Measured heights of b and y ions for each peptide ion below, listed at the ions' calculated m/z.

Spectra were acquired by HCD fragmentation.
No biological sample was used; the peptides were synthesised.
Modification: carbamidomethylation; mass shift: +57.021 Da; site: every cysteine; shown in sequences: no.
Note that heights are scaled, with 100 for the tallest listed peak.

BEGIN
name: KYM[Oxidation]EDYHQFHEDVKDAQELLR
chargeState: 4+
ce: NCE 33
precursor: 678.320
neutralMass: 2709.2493
#m/z;Intensity;ion
175.119;100;y1
844.452;50;y7
729.425;43;y6
530.330;30;y4
658.388;23;y5
401.287;23;y3
288.203;21;y2
486.777;16;y8++
972.547;16;y8
593.825;14;y10++
726.876;11;y12++
820.328;7;b12++
536.311;7;y9++
556.229;7;b8++
1186.643;7;y10
800.410;6;y13++
683.271;6;b5
292.166;6;b2
1071.616;5;y9
492.200;5;b7++
1315.685;3;y11
622.315;3;y15+++
END

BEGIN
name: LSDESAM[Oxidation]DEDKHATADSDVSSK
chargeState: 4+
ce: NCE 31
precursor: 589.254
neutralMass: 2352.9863
#m/z;Intensity;ion
747.641;100;y21+++
147.113;81;y1
420.245;60;y4
955.408;59;y18++
201.123;57;b2
321.177;57;y3
718.631;55;y20+++
909.416;54;y9
737.331;52;y7
876.373;44;y16++
622.304;42;y6
980.453;42;y10
637.274;39;y18+++
802.855;38;y15++
559.260;38;y11++
234.145;36;y2
808.368;35;y8
623.307;35;y12++
911.892;34;y17++
1117.512;26;y11
680.288;25;y19+++
535.272;16;y5
END

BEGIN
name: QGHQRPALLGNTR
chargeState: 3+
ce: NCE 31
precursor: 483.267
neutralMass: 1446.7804
#m/z;Intensity;ion
563.328;100;y10++
447.231;77;y4
560.315;63;y5
631.857;62;y11++
499.299;40;y9++
660.368;31;y12++
841.489;24;y8
673.399;17;y6
175.119;11;y1
323.146;8;b3
744.436;7;y7
390.210;6;y3
421.248;6;y8++
280.661;5;y5++
444.744;3;b8++
186.087;2;b2
276.167;2;y2
637.342;2;b12++
388.202;1;b7++
304.157;1;b5++
END

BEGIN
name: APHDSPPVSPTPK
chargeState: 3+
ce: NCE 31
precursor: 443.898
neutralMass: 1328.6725
#m/z;Intensity;ion
244.166;100;y2
529.298;81;y5
303.138;81;b6++
725.419;54;y7
147.113;40;y1
169.097;40;b2
605.268;37;b6
363.213;32;y7++
351.664;30;b7++
581.299;29;y11++
628.366;28;y6
442.266;25;y4
401.198;19;b8++
221.637;10;y4++
END

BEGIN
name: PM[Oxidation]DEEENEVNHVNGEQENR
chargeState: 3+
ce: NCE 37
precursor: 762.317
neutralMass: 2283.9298
#m/z;Intensity;ion
846.370;100;y7
945.438;56;y8
732.327;33;y6
289.162;33;y2
245.095;28;b2
1196.540;27;y10
546.263;23;y4
1082.497;23;y9
175.119;21;y1
360.122;20;b3
541.752;14;y9++
489.165;12;b4
747.250;12;b6
618.208;10;b5
1295.609;9;y11
990.336;8;b8
418.204;7;y3
675.306;7;y5
861.293;7;b7
1020.928;5;y17++
598.774;4;y10++
1203.447;4;b10
769.851;4;y13++
648.308;3;y11++
834.372;3;y14++
712.829;3;y12++
898.893;3;y15++
670.757;3;b11++
1424.651;2;y12
1538.694;2;y13
1089.404;2;b9
963.415;2;y16++
END

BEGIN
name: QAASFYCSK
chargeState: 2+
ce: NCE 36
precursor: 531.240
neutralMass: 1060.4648
#m/z;Intensity;ion
394.175;100;y3
557.239;97;y4
234.145;63;y2
791.339;55;y6
704.307;54;y5
862.376;40;y7
136.074;35;Imm-Y
147.113;25;y1
200.103;18;b2
933.413;11;y8
271.140;9;b3
915.367;2;b8
END

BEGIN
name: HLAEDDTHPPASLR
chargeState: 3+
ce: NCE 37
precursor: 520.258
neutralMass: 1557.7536
#m/z;Intensity;ion
640.378;100;y6
543.325;45;y5
251.150;31;b2
320.692;28;y6++
272.166;14;y5++
782.332;10;b7
681.284;10;b6
175.119;9;y1
654.813;6;y12++
446.272;6;y4
777.437;4;y7
566.257;4;b5
389.222;4;y7++
322.187;4;b3
711.355;3;y13++
375.235;3;y3
451.230;2;b4
919.390;2;b8
439.746;2;y8++
554.773;1;y10++
497.259;1;y9++
460.199;1;b8++
878.484;1;y8
619.294;1;y11++
288.203;1;y2
1108.538;1;y10
993.511;1;y9
636.286;1;b12++
END